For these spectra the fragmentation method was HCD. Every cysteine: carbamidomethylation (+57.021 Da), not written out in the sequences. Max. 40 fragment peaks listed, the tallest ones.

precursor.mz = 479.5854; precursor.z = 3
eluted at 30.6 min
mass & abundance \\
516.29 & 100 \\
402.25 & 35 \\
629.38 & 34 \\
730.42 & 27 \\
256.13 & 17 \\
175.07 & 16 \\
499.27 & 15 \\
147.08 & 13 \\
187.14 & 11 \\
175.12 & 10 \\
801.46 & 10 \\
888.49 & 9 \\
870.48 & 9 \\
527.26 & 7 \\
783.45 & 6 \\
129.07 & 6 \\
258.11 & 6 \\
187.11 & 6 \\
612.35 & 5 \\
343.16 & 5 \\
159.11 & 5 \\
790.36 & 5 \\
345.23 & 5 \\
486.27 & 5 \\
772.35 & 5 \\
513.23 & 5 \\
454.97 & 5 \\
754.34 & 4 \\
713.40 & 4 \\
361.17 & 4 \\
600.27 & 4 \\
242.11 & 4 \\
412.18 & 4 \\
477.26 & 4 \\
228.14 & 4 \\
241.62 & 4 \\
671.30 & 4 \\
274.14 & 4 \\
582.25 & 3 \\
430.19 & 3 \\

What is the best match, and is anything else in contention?
SSVSSTSATINGGLR, 0.99

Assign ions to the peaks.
{"175.12": "y1", "345.23": "y3", "402.25": "y4", "516.29": "y5", "629.38": "y6", "730.42": "y7", "801.46": "y8", "888.49": "y9", "175.07": "b2", "274.14": "b3", "361.17": "b4", "499.27": "y5-NH3", "612.35": "y6-NH3", "713.40": "y7-NH3", "783.45": "y8-H2O", "870.48": "y9-H2O", "486.27": "y10-H2O²⁺", "256.13": "b3-H2O", "343.16": "b4-H2O", "430.19": "b5-H2O", "790.36": "b9-H2O", "147.08": "a2", "159.11": "int. SV-CO", "187.11": "int. SV", "228.14": "int. IN"}

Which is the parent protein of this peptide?
Villin-like protein (VILL, O15195), residues 783 to 797.

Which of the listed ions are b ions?
b2, b3 and b4.

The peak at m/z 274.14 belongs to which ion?
The peak at m/z 274.14 is the ion b3, which here means the first 3 residues (SSV), charge 1+.